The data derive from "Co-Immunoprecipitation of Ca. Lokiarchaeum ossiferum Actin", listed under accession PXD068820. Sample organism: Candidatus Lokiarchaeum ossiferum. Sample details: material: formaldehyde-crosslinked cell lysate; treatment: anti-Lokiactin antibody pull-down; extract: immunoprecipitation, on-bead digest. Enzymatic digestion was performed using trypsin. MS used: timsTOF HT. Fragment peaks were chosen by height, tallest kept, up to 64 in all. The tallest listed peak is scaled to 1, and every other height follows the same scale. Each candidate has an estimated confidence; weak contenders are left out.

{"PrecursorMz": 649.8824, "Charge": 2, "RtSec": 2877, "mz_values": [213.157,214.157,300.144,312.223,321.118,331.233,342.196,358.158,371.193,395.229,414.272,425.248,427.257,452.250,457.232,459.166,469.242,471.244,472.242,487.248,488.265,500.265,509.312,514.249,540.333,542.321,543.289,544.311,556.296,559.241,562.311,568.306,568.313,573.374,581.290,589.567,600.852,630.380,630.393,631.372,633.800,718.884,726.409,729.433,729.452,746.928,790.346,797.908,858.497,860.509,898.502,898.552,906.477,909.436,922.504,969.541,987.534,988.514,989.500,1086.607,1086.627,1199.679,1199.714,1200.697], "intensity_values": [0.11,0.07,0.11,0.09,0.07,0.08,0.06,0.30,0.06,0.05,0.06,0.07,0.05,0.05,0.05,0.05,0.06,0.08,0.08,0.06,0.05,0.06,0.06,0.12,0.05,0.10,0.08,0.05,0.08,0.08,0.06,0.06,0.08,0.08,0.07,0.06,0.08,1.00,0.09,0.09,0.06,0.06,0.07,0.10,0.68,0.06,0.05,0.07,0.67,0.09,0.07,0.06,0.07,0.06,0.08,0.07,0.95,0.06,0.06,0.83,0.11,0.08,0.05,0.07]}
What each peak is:
m/z 630.380: y6
m/z 987.534: y9
m/z 1086.607: y10
m/z 729.452: y7
m/z 858.497: y8
m/z 358.158: internal-VEE
m/z 213.157: b2
m/z 312.223: b3
m/z 1199.679: y11
m/z 471.244: internal-LVEE
m/z 331.233: y3
m/z 969.541: y9-H2O
m/z 726.409: b7
m/z 371.193: internal-GLEA
m/z 427.257: internal-LEAI
Suggested sequence: VLVEEVGLEAIK (high, 99%)
Modifications: none | Elemental formula: C59H103N13O19 | Precursor mass error: +0.7 ppm | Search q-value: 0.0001 | From protein: H(2):CoB-CoM heterodisulfide,ferredoxin reductase subunit B (NEF87_001640, A0ABY6HPB2) | Precursor neutral mass: 1297.750 Da | Order taken from the database: L8-E9, A10-K12